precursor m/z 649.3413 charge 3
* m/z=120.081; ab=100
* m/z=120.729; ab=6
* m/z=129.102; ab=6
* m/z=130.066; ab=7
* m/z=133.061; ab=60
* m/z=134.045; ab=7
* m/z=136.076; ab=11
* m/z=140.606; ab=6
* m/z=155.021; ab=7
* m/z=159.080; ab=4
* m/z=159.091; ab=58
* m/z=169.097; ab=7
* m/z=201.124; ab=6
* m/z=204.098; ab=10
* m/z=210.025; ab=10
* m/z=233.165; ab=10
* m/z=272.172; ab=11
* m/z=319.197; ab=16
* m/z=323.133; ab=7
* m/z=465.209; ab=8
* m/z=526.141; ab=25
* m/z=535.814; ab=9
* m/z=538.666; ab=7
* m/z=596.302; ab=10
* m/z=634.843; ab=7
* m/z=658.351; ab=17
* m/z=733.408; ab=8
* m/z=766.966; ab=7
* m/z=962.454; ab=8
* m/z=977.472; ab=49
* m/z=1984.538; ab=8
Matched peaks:
120.081	Imm-F
129.102	y1-18
319.197	y3
465.209	b5-18
596.302	b6
733.408	y7
977.472	y9
Sequence: ENAPAIIFIDEVDSIATK, probability 60%
Neutral mass: 1945.002 Da

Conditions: Organism: Trypanosoma brucei. Protein digestion was performed with trypsin. MS used: Q Exactive. These are deconvoluted peaks, so an ion of higher charge, the precursor included, can appear at its 1+ m/z.